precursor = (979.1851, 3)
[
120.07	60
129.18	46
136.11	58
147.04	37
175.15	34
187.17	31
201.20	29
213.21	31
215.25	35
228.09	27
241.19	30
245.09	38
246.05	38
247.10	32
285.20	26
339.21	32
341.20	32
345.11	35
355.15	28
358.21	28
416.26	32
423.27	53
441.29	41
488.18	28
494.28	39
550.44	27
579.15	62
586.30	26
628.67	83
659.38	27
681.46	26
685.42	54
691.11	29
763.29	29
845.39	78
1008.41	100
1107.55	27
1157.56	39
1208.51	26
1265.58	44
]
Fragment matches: y9 at 1008.41, y8 at 845.39, imm. F at 120.07, imm. Y at 136.11, b13^2+ at 685.42, y8^2+ at 423.27, y12 at 1265.58, b11 at 1157.56, y2 at 246.05, y1 at 147.04, y3 at 345.11, y4 at 416.26, y6 at 659.38, y2-H2O at 228.09, y11 at 1208.51
Top hit: FVGNDINALK(fo)GVLSTIGSIYGEQDAVVK, very low / FVGNDINALKGVLS(fo)TIGSIYGEQDAVVK, very low
Measured neutral mass: 2934.533 Da

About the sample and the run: Sample origin: Salmonella phage SPN3US. Conditions of this sample: material: cells; medium: M9CA medium with glucose. Digested with trypsin. What were the spectra measured on? Orbitrap Fusion Lumos. Fragment m/z values are accurate only to about 0.5.